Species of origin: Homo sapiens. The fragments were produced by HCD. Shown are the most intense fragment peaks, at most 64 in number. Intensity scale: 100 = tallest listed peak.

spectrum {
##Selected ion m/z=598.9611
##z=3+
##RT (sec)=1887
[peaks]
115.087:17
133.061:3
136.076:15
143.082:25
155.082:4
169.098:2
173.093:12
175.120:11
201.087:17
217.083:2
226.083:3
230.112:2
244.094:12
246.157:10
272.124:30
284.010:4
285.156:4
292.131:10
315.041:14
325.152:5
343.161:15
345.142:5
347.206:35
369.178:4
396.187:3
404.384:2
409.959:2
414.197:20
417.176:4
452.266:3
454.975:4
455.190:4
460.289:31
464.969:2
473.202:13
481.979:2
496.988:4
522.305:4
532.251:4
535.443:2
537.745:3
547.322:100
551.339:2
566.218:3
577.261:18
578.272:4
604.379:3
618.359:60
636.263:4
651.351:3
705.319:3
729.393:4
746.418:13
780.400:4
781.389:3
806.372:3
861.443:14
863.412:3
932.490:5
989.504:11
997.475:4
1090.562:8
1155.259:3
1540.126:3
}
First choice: AAEAAYQTGADQASITAR (confidence 99%)
Calculated mass: 1793.8544 Da
Precursor mass error: +3.9 ppm
Annotation:
y5	547.32
y6	618.36
y3	347.21
y4	460.29
b3	272.12
b2	143.08
b5	414.20
b6	577.26
a2	115.09
internal AE	201.09
b4	343.16
imm. Y	136.08
y8	861.44
y7	746.42
internal DQ	244.09
internal TA	173.09
y10	989.50
y1	175.12
y2	246.16
internal YQ	292.13
y11	1090.56
internal TGAD	345.14
y9	932.49
b4-H2O	325.15
internal TA-H2O	155.08
y7-NH3	729.39
b8	806.37
b7	705.32
b5-H2O	396.19
internal QT	230.11